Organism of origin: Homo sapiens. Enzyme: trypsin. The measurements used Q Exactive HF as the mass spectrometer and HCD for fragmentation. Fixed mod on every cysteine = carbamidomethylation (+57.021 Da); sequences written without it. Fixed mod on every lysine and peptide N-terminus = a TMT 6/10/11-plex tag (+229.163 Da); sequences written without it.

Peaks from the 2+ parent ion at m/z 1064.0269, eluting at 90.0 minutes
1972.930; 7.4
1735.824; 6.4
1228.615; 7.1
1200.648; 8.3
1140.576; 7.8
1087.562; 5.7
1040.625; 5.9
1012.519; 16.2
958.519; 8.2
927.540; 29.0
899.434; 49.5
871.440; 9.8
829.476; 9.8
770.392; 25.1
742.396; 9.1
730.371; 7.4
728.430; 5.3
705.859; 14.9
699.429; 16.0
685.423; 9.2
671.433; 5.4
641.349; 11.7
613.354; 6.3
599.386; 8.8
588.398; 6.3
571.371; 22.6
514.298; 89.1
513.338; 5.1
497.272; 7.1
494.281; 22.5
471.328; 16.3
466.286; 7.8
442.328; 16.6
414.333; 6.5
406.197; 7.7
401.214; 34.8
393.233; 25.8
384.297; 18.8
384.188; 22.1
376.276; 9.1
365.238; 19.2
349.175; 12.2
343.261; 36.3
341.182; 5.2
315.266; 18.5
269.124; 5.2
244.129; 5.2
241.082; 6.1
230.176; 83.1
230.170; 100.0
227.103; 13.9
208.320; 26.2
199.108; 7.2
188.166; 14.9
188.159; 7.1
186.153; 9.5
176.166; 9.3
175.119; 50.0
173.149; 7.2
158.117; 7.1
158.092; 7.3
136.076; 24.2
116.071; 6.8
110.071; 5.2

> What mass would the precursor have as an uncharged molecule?
The m/z less the proton mass (1.00728), all multiplied by 2, is 2126.039 Da.

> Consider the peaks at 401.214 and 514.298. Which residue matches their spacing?
The gap is 113.084, which matches leucine or isoleucine (L/I), residue mass 113.084.

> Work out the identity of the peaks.
tag ion: 230.170
y4+: 514.298
y1+: 175.119
b5+: 899.434
y3+: 401.214
b1+: 393.233
b4+: 770.392
imm Y: 136.076
b2+: 494.281
y3-NH3+: 384.188
a1+: 365.238
b6+: 1012.519
PE internal: 227.103
b3+: 641.349
a5+: 871.440
a4+: 742.396
b7+: 1140.576
a2+: 466.286
y6+: 730.371
y1-NH3+: 158.092
PE-CO internal: 199.108
y10+: 1228.615
y4-NH3+: 497.272
a3+: 613.354

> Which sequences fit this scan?
1) YTFEEIQQETDIPER (prob. 0.99)

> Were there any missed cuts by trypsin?
No site was missed.

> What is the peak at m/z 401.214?
The peak at m/z 401.214 comes from y3+, that is, the last 3 residues (PER), charge 1+.

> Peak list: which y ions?
y1, y3, y4, y6 and y10.